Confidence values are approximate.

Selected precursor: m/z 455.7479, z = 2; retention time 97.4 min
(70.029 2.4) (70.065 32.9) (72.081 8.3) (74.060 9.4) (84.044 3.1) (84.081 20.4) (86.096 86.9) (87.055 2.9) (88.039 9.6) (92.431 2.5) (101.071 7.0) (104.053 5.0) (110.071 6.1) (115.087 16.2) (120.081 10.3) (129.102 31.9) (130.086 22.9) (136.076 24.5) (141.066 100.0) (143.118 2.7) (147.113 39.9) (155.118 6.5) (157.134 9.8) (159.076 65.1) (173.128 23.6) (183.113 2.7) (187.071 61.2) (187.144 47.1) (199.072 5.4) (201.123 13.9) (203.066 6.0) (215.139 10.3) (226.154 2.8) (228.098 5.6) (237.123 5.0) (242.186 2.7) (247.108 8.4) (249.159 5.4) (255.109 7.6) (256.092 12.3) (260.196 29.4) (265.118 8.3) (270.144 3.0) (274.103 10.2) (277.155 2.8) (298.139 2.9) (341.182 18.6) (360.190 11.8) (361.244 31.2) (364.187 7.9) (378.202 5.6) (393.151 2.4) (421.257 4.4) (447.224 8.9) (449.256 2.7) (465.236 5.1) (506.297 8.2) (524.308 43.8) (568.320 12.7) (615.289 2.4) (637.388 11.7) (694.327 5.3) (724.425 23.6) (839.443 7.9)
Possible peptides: {"ADSLYTLK": 0.99}
Modifications: none
Calculated monoisotopic mass: 909.4807 Da
Error: +0.5 ppm
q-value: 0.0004
Order taken from the database: none
Fragment ions:
immonium T: 74.060
immonium K-NH3: 84.081
immonium L/I: 86.096
immonium D: 88.039
y(1)-H2O: 129.102
y(1)-NH3: 130.086
immonium Y: 136.076
y(1): 147.113
a(2): 159.076
internal SL-CO: 173.128
internal SL-H2O: 183.113
b(2): 187.071
internal TL-CO: 187.144
internal SL: 201.123
internal DS: 203.066
internal TL: 215.139
internal YT-CO: 237.123
y(2)-H2O: 242.186
internal YT-H2O: 247.108
internal LY-CO: 249.159
b(3)-H2O: 256.092
y(2): 260.196
internal YT: 265.118
b(3): 274.103
internal LY: 277.155
internal LYT-H2O: 360.190
y(3): 361.244
internal SLY: 364.187
internal LYT: 378.202
internal SLYT: 465.236
y(4)-H2O: 506.297
y(4): 524.308
y(5): 637.388
y(6): 724.425
y(7): 839.443

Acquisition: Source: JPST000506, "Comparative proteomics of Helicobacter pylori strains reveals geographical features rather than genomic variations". Sample details: organism: Helicobacter pylori. The sample was digested using trypsin.